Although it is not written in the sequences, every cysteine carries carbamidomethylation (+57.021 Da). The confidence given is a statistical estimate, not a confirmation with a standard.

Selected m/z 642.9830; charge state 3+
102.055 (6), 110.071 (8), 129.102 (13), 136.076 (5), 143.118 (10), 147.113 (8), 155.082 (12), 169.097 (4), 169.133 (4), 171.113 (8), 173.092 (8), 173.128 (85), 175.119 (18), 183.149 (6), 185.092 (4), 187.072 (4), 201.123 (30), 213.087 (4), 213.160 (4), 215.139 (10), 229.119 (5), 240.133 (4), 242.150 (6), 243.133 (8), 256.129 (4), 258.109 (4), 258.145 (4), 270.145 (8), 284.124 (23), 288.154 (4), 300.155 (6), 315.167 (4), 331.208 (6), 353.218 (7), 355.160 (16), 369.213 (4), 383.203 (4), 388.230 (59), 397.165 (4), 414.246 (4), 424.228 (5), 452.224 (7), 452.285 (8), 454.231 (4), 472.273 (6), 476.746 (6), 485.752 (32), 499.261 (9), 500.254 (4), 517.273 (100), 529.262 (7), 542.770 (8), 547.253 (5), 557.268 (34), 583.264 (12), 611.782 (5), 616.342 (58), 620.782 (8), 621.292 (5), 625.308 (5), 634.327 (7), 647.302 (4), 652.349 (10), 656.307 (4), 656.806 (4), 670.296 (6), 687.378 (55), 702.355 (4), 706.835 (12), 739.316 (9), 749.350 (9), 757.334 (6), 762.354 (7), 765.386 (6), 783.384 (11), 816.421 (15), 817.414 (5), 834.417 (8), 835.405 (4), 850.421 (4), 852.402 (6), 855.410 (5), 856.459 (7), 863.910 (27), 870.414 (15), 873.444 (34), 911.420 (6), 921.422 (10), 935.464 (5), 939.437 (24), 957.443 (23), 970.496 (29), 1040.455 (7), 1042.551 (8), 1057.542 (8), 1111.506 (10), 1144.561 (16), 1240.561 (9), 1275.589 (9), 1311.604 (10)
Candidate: SLSVQHMSSPGEAVEGGVR
Confidence: 0.99
Chemical formula: C79H131N25O29S; Mass error: +0.3 ppm; Cleavages seen: 15 of 18; Measured neutral mass: 1925.927 Da; Order not shown by the fragments: S1-L2, V4-Q5, G17-V18
Peak labels:
imm E: 102.06
imm H: 110.07
internal-AV-CO: 143.12
internal-PG: 155.08
internal-AV: 171.11
a2+: 173.13
y1+: 175.12
internal-SP: 185.09
internal-GE: 187.07
b2+: 201.12
internal-VE: 229.12
internal-GEA: 258.11
b3-H2O+: 270.15
internal-PGE: 284.12
b3+: 288.15
internal-EAV: 300.16
internal-SVQ: 315.17
y3+: 331.21
internal-PGEA: 355.16
b4-H2O+: 369.21
y4+: 388.23
internal-QHM: 397.17
internal-SVQH: 452.22
internal-PGEAV: 454.23
y10-H2O++: 476.75
y10++: 485.75
y5-H2O+: 499.26
y5+: 517.27
y11++: 529.26
b11-H2O++: 547.25
b12-H2O++: 611.78
y6+: 616.34
b12++: 620.78
b6-H2O+: 634.33
b13-H2O++: 647.30
b13++: 656.31
b13++ isotope: 656.81
y7+: 687.38
y14++: 706.84
y15-NH3++: 762.35
b7+: 783.38
y8+: 816.42
b8-H2O+: 852.40
y17++: 863.91
b8+: 870.41
y9+: 873.44
b9-H2O+: 939.44
b9+: 957.44
y10+: 970.50
y12+: 1144.56
b12+: 1240.56
y13+: 1275.59
b13+: 1311.60

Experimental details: Sample details: run type: standard. Fragmentation mode: HCD. Material: synthetic peptides.